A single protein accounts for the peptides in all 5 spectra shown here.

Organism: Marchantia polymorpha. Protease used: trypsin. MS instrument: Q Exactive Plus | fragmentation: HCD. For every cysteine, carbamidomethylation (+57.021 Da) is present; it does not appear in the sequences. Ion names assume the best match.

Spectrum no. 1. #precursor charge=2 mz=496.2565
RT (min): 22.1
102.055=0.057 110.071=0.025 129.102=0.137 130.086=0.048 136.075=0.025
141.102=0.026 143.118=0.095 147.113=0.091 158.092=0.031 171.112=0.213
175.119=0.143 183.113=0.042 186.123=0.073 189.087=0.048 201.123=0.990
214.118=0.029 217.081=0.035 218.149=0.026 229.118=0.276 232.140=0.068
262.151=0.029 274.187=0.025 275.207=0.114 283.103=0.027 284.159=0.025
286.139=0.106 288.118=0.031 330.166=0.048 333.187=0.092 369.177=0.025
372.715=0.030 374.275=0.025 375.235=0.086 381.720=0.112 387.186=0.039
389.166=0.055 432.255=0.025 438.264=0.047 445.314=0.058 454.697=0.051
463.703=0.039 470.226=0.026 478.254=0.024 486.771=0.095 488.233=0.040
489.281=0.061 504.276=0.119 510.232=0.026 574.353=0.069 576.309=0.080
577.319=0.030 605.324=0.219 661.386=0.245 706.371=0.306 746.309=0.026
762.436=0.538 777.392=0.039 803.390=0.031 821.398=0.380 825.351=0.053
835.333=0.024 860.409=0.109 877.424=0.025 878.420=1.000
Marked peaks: 175.12 is y_1 +R, 274.19 is y_2 +V, 375.24 is y_3 +T, 504.28 is y_4 +E, 605.32 is y_5 +T, 706.37 is y_6 +T, 821.40 is y_7 +D, 878.42 is y_8 +G, 171.11 is b_2 +IG, 286.14 is b_3 +D, 387.19 is b_4 +T, 488.23 is b_5 +T, 158.09 is y_1-NH3, 803.39 is y_7-H2O, 860.41 is y_8-H2O, 369.18 is b_4-H2O, 470.23 is b_5-H2O, 143.12 is a_2, 183.11 is int TV-H2O, 189.09 is int DT-CO, 201.12 is int TV, 217.08 is int DT, 102.06 is imm E
Possible peptides:
- IGDTTETVR, probability 99%
Looks chimeric with: DLTSEAVKK (2+), giving 147.11 is y_1, 229.12 is b_2, 275.21 is y_2, 330.17 is b_3, 374.28 is y_3, 445.31 is y_4, 574.35 is y_5, 661.39 is y_6, 762.44 is y_7

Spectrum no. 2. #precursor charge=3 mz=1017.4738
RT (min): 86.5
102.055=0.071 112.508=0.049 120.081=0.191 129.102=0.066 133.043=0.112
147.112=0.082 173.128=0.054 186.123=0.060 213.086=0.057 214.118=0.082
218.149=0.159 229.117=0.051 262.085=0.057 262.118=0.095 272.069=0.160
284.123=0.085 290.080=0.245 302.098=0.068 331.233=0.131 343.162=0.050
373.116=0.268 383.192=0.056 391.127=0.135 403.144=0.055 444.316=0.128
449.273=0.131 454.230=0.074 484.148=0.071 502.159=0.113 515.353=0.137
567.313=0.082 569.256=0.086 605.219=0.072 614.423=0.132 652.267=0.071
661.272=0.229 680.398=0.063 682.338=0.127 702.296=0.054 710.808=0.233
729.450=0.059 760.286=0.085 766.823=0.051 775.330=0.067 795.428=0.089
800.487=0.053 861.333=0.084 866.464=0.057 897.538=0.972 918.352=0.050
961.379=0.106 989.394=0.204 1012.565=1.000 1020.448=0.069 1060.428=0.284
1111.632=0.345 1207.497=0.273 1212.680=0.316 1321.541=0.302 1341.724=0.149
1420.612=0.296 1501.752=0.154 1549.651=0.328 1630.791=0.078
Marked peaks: 147.11 is y_1 +K, 218.15 is y_2 +A, 331.23 is y_3 +L, 444.32 is y_4 +L, 515.35 is y_5 +A, 614.42 is y_6 +V, 729.45 is y_7 +D, 800.49 is y_8 +A, 897.54 is y_9 +P, 449.27 is y_9++, 1012.57 is y_10 +D, 1111.63 is y_11 +V, 1212.68 is y_12 +T, 1341.72 is y_13 +E, 1501.75 is y_14 +C, 1630.79 is y_15 +E, 302.10 is b_3 +DGE, 403.14 is b_4 +T, 760.29 is b_7 +GYH, 861.33 is b_8 +T, 918.35 is b_9 +G, 989.39 is b_10 +A, 1060.43 is b_11 +A, 1207.50 is b_12 +F, 1321.54 is b_13 +N, 661.27 is b_13++, 1420.61 is b_14 +V, 710.81 is b_14++, 1549.65 is b_15 +E, 775.33 is b_15++, 129.10 is y_1-H2O, 605.22 is b_6-H2O, 652.27 is b_13-H2O++, 702.30 is b_14-NH3++, 766.82 is b_15-NH3++, 961.38 is b_18-H2O++, 186.12 is int NV-CO, 213.09 is int DP, 214.12 is int NV, 229.12 is int VE, 262.09 is int EC-CO, 262.12 is int FN, 272.07 is int EC-H2O, 284.12 is int DPA, 290.08 is int EC, 343.16 is int NVE, 373.12 is int CET-H2O, 383.19 is int VDPA, 391.13 is int CET, 454.23 is int PADVA, 567.31 is int PADVAL, 102.06 is imm E, 120.08 is imm F, 133.04 is imm C(cam)
Possible peptides:
- DGETGYHTGAAFNVECETVDPADVALLAK, probability 99%

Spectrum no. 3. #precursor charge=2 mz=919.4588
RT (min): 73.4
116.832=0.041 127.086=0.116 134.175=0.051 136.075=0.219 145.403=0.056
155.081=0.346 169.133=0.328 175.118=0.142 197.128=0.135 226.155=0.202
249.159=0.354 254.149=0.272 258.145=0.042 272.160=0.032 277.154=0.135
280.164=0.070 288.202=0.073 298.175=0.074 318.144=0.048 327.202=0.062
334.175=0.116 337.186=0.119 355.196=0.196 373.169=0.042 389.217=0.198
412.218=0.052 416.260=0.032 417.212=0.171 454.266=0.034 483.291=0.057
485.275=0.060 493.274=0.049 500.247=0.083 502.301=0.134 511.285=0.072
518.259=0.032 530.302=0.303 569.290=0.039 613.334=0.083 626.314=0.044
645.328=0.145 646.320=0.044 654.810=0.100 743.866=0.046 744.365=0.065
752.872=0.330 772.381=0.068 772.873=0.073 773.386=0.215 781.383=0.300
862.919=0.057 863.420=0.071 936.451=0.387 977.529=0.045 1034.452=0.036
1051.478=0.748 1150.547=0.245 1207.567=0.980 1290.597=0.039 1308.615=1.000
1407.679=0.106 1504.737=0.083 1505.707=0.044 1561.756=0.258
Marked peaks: 175.12 is y_1 +R, 288.20 is y_2 +L, 416.26 is y_3 +Q, 645.33 is y_5 +DN, 773.39 is y_6 +Q, 936.45 is y_7 +Y, 1051.48 is y_8 +D, 1150.55 is y_9 +V, 1207.57 is y_10 +G, 654.81 is y_11++ +T, 1407.68 is y_12 +V, 1504.74 is y_13 +P, 752.87 is y_13++, 1561.76 is y_14 +G, 781.38 is y_14++, 862.92 is y_15++ +Y, 277.15 is b_2 +IY, 334.18 is b_3 +G, 1308.62 is b_12, 1034.45 is y_8-NH3, 743.87 is y_13-H2O++, 744.37 is y_13-NH3++, 772.38 is y_14-H2O++, 772.87 is y_14-NH3++, 613.33 is b_6-H2O, 1290.60 is b_12-H2O, 249.16 is a_2, 127.09 is int GP-CO, 155.08 is int GP, 169.13 is int PV-CO, 197.13 is int PV, 254.15 is int GPV, 258.15 is int VTG, 280.16 is int PVT-H2O, 298.18 is int PVT, 318.14 is int YGP, 355.20 is int GPVT, 373.17 is int TGVD, 417.21 is int YGPV, 454.27 is int PVTGV, 569.29 is int PVTGVD, 136.08 is imm Y, 863.42 is y_15++ isotope
Possible peptides:
- IYGPVTGVDYQDNQLR, probability 99%

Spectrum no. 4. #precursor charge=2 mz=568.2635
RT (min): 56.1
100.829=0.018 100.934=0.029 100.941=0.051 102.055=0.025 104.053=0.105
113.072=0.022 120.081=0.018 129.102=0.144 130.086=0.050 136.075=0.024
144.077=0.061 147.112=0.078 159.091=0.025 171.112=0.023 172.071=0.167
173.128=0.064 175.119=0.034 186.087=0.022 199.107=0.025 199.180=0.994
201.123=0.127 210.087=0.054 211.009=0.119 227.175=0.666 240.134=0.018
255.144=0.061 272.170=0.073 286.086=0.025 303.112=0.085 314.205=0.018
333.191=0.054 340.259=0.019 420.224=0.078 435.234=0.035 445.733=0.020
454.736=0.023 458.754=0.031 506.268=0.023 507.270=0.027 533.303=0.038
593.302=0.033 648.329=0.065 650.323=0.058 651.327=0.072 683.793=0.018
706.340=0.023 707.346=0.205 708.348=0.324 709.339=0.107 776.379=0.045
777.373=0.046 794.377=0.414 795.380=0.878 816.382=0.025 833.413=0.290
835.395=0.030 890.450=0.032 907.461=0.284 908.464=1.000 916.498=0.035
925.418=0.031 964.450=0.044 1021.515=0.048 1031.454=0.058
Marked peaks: 147.11 is y_1 +K, 333.19 is y_2 +W, 420.22 is y_3 +S, 533.30 is y_4 +L, 648.33 is y_5 +D, 776.38 is y_6 +Q, 833.41 is y_7 +G, 964.45 is y_8 +M, 172.07 is b_2 +NG, 303.11 is b_3 +M, 129.10 is y_1-H2O, 130.09 is y_1-NH3, 816.38 is y_7-NH3, 286.09 is b_3-NH3, 144.08 is a_2, 104.05 is imm M, 159.09 is imm W
Possible peptides:
- NGMGQDLSWK, probability 99%
Looks chimeric with: LIISGGSAYPR (2+), giving 175.12 is y_1, 227.18 is b_2, 272.17 is y_2, 340.26 is b_3, 435.23 is y_3, 506.27 is y_4, 593.30 is y_5, 650.32 is y_6, 707.35 is y_7, 794.38 is y_8, 907.46 is y_9

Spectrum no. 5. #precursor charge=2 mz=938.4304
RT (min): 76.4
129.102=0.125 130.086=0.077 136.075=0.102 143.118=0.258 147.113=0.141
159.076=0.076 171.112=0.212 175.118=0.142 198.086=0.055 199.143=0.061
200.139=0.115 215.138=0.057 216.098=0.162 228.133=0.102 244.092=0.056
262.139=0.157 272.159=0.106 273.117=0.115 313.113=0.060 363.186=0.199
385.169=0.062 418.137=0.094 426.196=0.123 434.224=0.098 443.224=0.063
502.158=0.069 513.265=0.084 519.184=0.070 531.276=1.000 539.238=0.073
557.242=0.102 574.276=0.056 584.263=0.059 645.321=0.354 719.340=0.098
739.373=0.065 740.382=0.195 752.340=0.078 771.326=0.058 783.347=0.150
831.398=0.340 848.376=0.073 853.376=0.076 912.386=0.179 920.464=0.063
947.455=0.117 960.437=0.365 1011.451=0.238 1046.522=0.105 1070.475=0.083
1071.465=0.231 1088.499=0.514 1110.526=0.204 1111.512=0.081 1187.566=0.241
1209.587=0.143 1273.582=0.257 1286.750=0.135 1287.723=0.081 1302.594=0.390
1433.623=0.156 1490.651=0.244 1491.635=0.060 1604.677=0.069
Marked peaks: 147.11 is y_1 +K, 262.14 is y_2 +D, 363.19 is y_3 +T, 434.22 is y_4 +A, 531.28 is y_5 +P, 645.32 is y_6 +N, 831.40 is y_7 +W, 960.44 is y_8 +E, 1088.50 is y_9 +Q, 1187.57 is y_10 +V, 1302.59 is y_11 +D, 1433.62 is y_12 +M, 1490.65 is y_13 +G, 853.38 is y_15++ +TN, 171.11 is b_2 +GI, 272.16 is b_3 +T, 443.22 is b_5 +NG, 129.10 is y_1-H2O, 130.09 is y_1-NH3, 513.27 is y_5-H2O, 1071.47 is y_9-NH3, 426.20 is b_5-NH3, 557.24 is b_6-NH3, 771.33 is b_8-NH3, 143.12 is a_2, 198.09 is int TN-H2O, 200.14 is int VQ-CO, 215.14 is int IT, 216.10 is int TN, 228.13 is int VQ, 273.12 is int TNG, 385.17 is int PATD, 418.14 is int NGMD
Possible peptides:
- GITNGMDVQEWNPATDK, probability 99%
Looks chimeric with: SAENSLYVVEGM[Oxidation]QFER (2+), giving 159.08 is b_2, 175.12 is y_1, 783.35 is y_6, 912.39 is y_7, 1011.45 is y_8, 1110.53 is y_9, 1273.58 is y_10

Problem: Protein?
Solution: Starch synthase, chloroplastic/amyloplastic (AXG93_1864s1130, A0A176WRS2).

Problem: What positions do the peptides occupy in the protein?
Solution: IGDTTETVR (150-158), IYGPVTGVDYQDNQLR (189-204), GITNGMDVQEWNPATDK (357-373), DGETGYHTGAAFNVECETVDPADVALLAK (522-550), NGMGQDLSWK (570-579).

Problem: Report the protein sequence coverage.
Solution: Of the 617 residues in the protein, the peptides cover 81, or 13%.